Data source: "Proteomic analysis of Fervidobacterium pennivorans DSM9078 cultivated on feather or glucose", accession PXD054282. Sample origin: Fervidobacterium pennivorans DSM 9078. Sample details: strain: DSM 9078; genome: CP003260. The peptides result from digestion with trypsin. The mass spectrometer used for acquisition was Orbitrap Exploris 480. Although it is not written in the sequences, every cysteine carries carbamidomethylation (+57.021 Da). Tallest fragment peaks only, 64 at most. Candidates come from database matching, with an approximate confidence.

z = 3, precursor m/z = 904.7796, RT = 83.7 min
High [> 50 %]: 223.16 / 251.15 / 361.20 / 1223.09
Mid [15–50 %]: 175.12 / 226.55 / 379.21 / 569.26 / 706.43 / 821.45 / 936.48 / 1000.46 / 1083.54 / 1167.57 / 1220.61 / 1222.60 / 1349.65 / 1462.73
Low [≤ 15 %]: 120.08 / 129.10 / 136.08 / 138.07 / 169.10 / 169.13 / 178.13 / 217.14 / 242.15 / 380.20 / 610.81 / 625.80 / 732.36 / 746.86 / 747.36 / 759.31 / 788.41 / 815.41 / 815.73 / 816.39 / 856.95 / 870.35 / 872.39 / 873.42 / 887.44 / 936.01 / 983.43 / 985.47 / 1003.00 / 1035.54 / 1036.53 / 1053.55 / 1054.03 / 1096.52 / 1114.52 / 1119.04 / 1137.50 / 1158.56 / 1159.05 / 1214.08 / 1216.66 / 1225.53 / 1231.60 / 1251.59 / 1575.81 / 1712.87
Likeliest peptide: HIQPMTYEHILEHFDDTAFVIR
Certainty: 0.99
Elemental formula: C124H182N32O35S; Precursor mass error: +0.1 ppm; Matched intensity: 80%; Bonds covered: 14 of 21; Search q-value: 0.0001; From protein: Mismatch repair ATPase (MutS family) (Ferpe_0544, H9UAY9); Protein positions: 39-60; Organism: Fervidobacterium pennivorans; Measured neutral mass: 2711.317 Da
Explained peaks:
120.08 → imm F
136.08 → imm Y
175.12 → y1
223.16 → a2
242.15 → internal IQ
251.15 → b2
361.20 → b3-H2O
379.21 → b3
569.26 → b9(2+)
610.81 → y10(2+)
625.80 → b10(2+)
706.43 → y6
746.86 → b12(2+)
747.36 → b12(2+) isotope
759.31 → internal PMTYEH
788.41 → y13(2+)
815.41 → b13(2+)
821.45 → y7
856.95 → y14(2+)
936.48 → y8
983.43 → b8-NH3
1000.46 → b8
1003.00 → y16(2+)
1083.54 → y9
1119.04 → y18(2+)
1137.50 → b9
1158.56 → y19-H2O(2+)
1159.05 → y19-NH3(2+)
1167.57 → y19(2+)
1220.61 → y10
1222.60 → y20-H2O(2+)
1223.09 → y20-NH3(2+)
1231.60 → y20(2+)
1349.65 → y11
1462.73 → y12
1575.81 → y13
1712.87 → y14